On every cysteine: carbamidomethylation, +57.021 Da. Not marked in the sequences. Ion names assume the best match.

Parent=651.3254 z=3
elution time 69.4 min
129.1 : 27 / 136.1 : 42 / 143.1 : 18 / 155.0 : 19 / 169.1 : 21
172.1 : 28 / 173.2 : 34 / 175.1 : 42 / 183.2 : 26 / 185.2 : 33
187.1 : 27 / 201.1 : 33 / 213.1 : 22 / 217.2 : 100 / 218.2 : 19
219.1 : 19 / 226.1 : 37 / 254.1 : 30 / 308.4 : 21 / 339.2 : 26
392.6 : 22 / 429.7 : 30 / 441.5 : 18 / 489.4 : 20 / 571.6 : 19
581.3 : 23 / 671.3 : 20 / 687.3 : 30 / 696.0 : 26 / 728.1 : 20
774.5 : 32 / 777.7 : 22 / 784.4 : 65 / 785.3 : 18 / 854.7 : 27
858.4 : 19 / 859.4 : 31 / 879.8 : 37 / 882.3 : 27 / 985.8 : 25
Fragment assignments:
* 175.1 = y1+
* 217.2 = a2+
* 571.6 = y9++
* 671.3 = y11++
* 687.3 = b13++
* 728.1 = y12++
* 777.7 = y13++
* 854.7 = y15++
First choice: MIGPVIAEFASQEM[Oxidation]KER
Chance of being right: 0.90
Theoretical neutral mass: 1950.9543 Da; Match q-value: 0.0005; Observed mass: 1950.954 Da

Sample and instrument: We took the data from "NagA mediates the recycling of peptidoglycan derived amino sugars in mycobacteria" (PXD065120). Sample from Mycolicibacterium smegmatis. Cells grown in 7H9 to OD600 0.8, lysed by lysozyme, bead-beating and sonication; proteins run briefly on SDS-PAGE, in-gel trypsin digestion; nanoLC on Orbitrap Fusion, HCD, label-free. Sample conditions: material: whole cells; medium: Middlebrook 7H9; time: mid-exponential phase (OD600 0.8); genotype: nagA deletion mutant. Enzymatic digestion was performed using trypsin. Instrument used: Orbitrap Fusion. Fragment masses are of low resolution, good to about 0.5 m/z.